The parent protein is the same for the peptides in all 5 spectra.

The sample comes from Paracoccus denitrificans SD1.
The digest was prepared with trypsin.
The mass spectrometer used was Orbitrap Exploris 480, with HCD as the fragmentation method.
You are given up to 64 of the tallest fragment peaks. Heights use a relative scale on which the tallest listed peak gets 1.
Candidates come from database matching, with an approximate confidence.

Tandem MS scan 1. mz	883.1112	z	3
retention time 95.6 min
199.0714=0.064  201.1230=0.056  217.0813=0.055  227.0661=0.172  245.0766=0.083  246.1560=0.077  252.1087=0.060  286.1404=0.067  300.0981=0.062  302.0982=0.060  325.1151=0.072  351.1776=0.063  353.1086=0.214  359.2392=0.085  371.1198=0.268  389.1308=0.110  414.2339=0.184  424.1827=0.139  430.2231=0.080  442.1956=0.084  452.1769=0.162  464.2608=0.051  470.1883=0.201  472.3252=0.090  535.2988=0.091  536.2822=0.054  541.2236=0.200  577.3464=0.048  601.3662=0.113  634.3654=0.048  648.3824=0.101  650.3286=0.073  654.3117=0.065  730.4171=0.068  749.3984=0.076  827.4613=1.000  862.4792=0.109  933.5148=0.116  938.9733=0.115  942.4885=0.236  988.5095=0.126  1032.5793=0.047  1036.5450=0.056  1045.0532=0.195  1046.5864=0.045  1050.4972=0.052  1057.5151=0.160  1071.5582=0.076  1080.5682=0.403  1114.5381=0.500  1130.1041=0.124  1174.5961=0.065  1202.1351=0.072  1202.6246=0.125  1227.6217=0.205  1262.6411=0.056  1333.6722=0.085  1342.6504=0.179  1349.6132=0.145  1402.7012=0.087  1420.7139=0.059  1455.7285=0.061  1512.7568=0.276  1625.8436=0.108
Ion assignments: 246.1560 y2; 359.2392 y3; 472.3252 y4; 601.3662 y5; 827.4613 y7; 414.2339 y7++; 942.4885 y8; 1057.5151 y9; 1114.5381 y10; 1227.6217 y11; 1342.6504 y12; 1455.7285 y13; 1512.7568 y14; 1625.8436 y15; 938.9733 y17++; 988.5095 y18++; 1045.0532 y19++; 1080.5682 y20++; 1130.1041 y21++; 1202.1351 y23++; 245.0766 b2; 302.0982 b3; 389.1308 b4; 1420.7139 b14; 1036.5450 y19-NH3++; 1071.5582 y20-H2O++; 227.0661 b2-H2O; 371.1198 b4-H2O; 470.1883 b5-H2O; 541.2236 b6-H2O; 654.3117 b7-H2O; 1174.5961 b12-H2O; 1402.7012 b14-H2O; 217.0813 a2; 252.1087 int(NH); 286.1404 int(GLD); 351.1776 int(VNH); 464.2608 int(LVNH)
Candidate peptides:
1. EDGSVALVNHLGLDLGDDPEEILAR, firm

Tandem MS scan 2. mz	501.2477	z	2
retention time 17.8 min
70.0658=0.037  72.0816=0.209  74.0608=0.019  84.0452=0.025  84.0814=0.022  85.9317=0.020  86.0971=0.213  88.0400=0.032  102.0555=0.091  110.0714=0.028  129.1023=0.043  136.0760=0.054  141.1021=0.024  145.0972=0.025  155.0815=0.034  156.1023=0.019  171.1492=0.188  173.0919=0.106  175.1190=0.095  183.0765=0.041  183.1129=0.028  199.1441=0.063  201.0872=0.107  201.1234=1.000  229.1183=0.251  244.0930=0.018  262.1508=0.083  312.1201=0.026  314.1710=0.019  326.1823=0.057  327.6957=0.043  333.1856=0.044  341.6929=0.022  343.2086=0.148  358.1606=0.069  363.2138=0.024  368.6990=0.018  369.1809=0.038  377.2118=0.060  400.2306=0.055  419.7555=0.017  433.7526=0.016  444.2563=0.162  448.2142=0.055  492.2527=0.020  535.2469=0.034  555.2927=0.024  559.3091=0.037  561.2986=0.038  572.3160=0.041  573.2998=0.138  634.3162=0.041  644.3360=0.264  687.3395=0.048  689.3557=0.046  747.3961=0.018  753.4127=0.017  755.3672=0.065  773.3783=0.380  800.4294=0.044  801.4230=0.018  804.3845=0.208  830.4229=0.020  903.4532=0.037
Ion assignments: 175.1190 y1; 343.2086 y3; 444.2563 y4; 573.2998 y5; 644.3360 y6; 773.3783 y7; 229.1183 b2; 358.1606 b3; 326.1823 y3-NH3; 555.2927 y5-H2O; 755.3672 y7-H2O; 88.0400 a1; 201.1234 a2; 173.0919 int(EA-CO); 183.0765 int(EA-H2O); 201.0872 int(EA); 70.0658 imm(P); 74.0608 imm(T); 84.0452 imm(E-H2O); 86.0971 imm(L/I); 102.0555 imm(E)
Candidate peptides:
1. DIEAETPAR, firm
Apparently also in the isolation window: VVDQIDTGR, 2+, precursor 501.76. Ions: 199.1441 b2; 314.1710 b3; 333.1856 y3; 448.2142 y4; 561.2986 y5; 689.3557 y6; 804.3845 y7; 903.4532 y8

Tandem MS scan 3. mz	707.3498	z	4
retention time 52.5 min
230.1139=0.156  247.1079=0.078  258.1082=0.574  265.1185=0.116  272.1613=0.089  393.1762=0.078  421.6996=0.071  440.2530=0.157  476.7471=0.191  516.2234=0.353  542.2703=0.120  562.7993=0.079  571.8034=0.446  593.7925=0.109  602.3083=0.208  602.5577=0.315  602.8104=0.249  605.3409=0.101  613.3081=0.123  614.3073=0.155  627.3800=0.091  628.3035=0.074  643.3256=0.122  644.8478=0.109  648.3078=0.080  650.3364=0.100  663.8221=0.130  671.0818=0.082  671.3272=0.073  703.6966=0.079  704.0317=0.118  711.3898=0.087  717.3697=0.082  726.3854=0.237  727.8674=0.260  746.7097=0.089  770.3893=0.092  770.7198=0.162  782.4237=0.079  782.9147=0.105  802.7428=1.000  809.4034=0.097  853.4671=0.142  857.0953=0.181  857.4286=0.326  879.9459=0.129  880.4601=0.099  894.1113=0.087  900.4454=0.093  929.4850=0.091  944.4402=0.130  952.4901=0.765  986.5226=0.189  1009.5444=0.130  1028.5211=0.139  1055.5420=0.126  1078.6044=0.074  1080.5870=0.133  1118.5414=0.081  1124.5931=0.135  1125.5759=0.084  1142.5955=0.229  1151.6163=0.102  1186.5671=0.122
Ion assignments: 542.2703 y4; 613.3081 y5; 726.3854 y6; 952.4901 y8; 476.7471 y8++; 1080.5870 y9; 1151.6163 y10; 644.8478 y11++; 782.9147 y13++; 879.9459 y15++; 929.4850 y16++; 986.5226 y17++; 703.6966 y18+++; 746.7097 y19+++; 770.3893 y20+++; 802.7428 y21+++; 857.0953 y22+++; 258.1082 b3; 717.3697 y12-H2O++; 230.1139 a3; 648.3078 int(PAEHNV); 704.0317 y18+++ M+1; 770.7198 y20+++ M+1; 857.4286 y22+++ M+1
Candidate peptides:
1. GAEYPAEHNVGHLYHAKPELAGFYR, firm

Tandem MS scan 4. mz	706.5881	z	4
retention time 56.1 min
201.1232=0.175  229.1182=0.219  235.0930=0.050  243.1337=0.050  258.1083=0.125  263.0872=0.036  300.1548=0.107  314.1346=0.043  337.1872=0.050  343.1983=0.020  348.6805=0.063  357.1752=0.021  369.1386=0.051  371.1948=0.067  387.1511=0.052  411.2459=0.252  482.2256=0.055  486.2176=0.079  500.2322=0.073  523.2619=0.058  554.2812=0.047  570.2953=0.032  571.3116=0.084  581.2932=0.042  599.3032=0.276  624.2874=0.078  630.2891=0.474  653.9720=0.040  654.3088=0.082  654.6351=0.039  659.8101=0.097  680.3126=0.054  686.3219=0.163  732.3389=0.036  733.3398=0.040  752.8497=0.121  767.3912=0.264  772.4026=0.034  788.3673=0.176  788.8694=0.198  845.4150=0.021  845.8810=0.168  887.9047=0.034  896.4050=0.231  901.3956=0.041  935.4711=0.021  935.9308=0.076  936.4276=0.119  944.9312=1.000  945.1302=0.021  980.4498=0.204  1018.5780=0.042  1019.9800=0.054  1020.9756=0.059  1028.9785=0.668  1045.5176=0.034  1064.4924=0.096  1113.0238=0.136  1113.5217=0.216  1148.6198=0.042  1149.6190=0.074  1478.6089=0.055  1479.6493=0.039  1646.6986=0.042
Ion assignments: 411.2459 y3; 1045.5176 y8; 523.2619 y8++; 624.2874 y10++; 659.8101 y11++; 752.8497 y12++; 788.3673 y13++; 845.8810 y14++; 896.4050 y15++; 944.9312 y16++; 630.2891 y16+++; 980.4498 y17++; 653.9720 y17+++; 1028.9785 y18++; 686.3219 y18+++; 1064.4924 y19++; 1113.0238 y20++; 229.1182 b2; 300.1548 b3; 357.1752 b4; 486.2176 b5; 599.3032 b6; 767.3912 b8; 935.9308 y16-H2O++; 1019.9800 y18-H2O++; 581.2932 b6-H2O; 201.1232 a2; 571.3116 a6; 243.1337 int(EL); 258.1083 int(EAG); 314.1346 int(PTD); 337.1872 int(PAPA); 371.1948 int(AGEL); 387.1511 int(EAGE); 482.2256 int(PAPTD); 654.3088 y17+++ M+1; 788.8694 y13++ M+1; 936.4276 y16-H2O++ M+1; 1113.5217 y20++ M+1
Candidate peptides:
1. VEAGELPAPAPTDAWASDREYADHVR, firm

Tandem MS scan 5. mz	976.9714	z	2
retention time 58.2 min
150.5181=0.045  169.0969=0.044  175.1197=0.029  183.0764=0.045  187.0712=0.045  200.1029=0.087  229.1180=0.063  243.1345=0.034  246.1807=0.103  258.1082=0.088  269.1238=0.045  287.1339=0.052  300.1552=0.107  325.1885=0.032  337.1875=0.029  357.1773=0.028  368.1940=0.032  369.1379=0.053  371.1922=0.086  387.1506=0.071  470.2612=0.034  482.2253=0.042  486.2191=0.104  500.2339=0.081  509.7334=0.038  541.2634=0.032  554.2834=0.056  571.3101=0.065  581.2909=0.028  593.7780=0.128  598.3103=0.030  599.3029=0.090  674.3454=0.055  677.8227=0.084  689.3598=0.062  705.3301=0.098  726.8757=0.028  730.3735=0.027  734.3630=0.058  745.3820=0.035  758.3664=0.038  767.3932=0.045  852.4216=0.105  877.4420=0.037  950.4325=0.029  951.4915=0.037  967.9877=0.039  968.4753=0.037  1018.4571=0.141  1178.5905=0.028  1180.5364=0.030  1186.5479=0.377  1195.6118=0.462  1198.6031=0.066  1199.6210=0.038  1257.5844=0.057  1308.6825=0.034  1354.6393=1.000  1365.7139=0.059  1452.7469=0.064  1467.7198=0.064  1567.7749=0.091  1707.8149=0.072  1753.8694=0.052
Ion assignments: 175.1197 y1; 705.3301 y6; 1018.4571 y9; 509.7334 y9++; 1186.5479 y11; 593.7780 y11++; 1257.5844 y12; 1354.6393 y13; 677.8227 y13++; 1467.7198 y14; 734.3630 y14++; 229.1180 b2; 300.1552 b3; 357.1773 b4; 486.2191 b5; 599.3029 b6; 767.3932 b8; 581.2909 b6-H2O; 571.3101 a6; 169.0969 int(PA); 187.0712 int(GE); 243.1345 int(EL); 258.1082 int(EAG); 337.1875 int(PAPA); 371.1922 int(AGEL); 387.1506 int(EAGE); 482.2253 int(PAPTD)
Candidate peptides:
1. VEAGELPAPAPTDAWASDR, firm
Apparently also in the isolation window: AQSVDSGLPFVYGRDDVK, 2+, precursor 976.99. Ions: 200.1029 b2; 246.1807 y2; 287.1339 b3; 689.3598 y6; 758.3664 b8; 852.4216 y7; 951.4915 y8; 1195.6118 y10; 1365.7139 y12; 1452.7469 y13; 1567.7749 y14; 1753.8694 y16

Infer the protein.
Quinone-dependent D-lactate dehydrogenase (dld, A1B668).

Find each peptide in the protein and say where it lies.
EDGSVALVNHLGLDLGDDPEEILAR (185-209), VEAGELPAPAPTDAWASDR (210-228), VEAGELPAPAPTDAWASDREYADHVR (210-235), DIEAETPAR (236-244), GAEYPAEHNVGHLYHAKPELAGFYR (523-547).

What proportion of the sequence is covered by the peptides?
15% of the protein: 85 of 569 residues.